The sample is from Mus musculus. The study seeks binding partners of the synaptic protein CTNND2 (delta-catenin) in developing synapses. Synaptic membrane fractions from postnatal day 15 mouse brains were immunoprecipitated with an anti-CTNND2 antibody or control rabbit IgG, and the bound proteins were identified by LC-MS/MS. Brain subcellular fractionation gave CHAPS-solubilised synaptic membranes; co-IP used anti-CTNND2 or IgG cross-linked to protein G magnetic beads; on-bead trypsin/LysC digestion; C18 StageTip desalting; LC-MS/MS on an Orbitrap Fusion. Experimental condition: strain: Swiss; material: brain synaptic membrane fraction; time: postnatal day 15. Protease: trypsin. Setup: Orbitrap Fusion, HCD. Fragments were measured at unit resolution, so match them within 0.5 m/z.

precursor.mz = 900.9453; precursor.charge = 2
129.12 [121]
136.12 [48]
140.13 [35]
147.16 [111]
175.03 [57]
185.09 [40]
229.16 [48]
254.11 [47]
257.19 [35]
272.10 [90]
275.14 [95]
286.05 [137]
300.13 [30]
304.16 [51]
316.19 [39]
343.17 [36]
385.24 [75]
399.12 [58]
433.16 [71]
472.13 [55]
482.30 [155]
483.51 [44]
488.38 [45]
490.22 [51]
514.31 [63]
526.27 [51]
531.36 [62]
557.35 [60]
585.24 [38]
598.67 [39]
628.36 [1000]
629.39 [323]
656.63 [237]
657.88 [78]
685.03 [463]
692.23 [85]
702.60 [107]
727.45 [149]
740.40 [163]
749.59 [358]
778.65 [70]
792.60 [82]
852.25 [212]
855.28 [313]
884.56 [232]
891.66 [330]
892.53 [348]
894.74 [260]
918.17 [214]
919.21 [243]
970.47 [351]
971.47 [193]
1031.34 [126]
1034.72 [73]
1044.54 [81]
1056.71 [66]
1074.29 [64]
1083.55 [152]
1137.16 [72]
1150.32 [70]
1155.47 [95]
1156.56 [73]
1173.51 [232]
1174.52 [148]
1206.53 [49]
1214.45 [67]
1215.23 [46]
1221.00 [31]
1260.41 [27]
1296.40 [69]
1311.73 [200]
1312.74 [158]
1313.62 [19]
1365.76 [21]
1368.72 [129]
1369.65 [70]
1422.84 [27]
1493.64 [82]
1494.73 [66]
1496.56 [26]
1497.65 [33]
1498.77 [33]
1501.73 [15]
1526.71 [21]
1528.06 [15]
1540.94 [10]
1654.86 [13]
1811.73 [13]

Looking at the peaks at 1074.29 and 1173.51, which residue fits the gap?
The distance between the peaks is 99.22, which fits the residue mass of valine (V), 99.07.

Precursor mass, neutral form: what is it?
In daltons, 1799.876, from (m/z − 1.00728) × 2.

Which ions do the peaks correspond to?
129.12 y1-H2O
147.16 y1 or a2
175.03 b2
257.19 y2-H2O
275.14 y2
286.05 b3-H2O
304.16 b3
385.24 y3-H2O
433.16 b4
472.13 b5-H2O
490.22 b5
514.31 y4-NH3
531.36 y4
628.36 y5
629.39 y5 13C
656.63 y11++
685.03 y12++
727.45 y6
740.40 y13-H2O++
749.59 y13++
891.66 p-H2O++
970.47 y8
971.47 y8 13C
1074.29 b10
1083.55 y9
1155.47 b11-H2O
1173.51 b11
1174.52 b11 13C
1311.73 y11
1312.74 y11 13C
1368.72 y12
1369.65 y12 13C
1497.65 y13
1498.77 a14
1526.71 b14
1654.86 b15

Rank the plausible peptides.
SSEEGPMLDQVPQQKK (high, 99%)

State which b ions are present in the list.
b2, b3, b4, b5, b10, b11, b14 and b15.

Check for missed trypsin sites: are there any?
1 in total, after K15.

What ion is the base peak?
m/z 628.36 is assigned as y5, that is, the last 5 residues (PQQKK), charge 1+.